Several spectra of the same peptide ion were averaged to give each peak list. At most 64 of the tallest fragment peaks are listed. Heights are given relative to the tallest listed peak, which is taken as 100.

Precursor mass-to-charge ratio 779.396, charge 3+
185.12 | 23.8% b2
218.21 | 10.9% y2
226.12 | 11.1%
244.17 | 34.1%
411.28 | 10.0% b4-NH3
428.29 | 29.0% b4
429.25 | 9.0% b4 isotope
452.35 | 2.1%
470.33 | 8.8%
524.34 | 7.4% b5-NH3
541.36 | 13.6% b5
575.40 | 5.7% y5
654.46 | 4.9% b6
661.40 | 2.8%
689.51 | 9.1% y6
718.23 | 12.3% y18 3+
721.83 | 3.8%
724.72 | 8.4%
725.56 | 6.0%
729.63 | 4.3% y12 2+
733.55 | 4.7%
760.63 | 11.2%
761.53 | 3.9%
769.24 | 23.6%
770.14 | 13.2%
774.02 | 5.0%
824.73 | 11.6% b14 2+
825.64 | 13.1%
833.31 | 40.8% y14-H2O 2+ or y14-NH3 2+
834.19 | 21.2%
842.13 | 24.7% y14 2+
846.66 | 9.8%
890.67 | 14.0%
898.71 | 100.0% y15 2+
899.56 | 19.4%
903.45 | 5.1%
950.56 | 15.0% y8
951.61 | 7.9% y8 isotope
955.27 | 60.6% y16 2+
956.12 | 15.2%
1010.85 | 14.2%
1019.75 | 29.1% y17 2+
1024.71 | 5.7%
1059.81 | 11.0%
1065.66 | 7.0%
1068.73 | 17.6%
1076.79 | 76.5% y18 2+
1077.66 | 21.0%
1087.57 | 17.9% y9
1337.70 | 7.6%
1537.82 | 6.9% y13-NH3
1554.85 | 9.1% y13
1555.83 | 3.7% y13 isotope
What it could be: {"AINEILQPVRDHFNNNNEAK": 0.99}
Mods: none | Molecular formula: C100H158N32O33 | Backbone bonds with an ion: 12 of 19

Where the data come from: Organism of origin: Zea mays. The technique used to fragment the peptides was HCD. Fragment masses are of low resolution, good to about 0.5 m/z.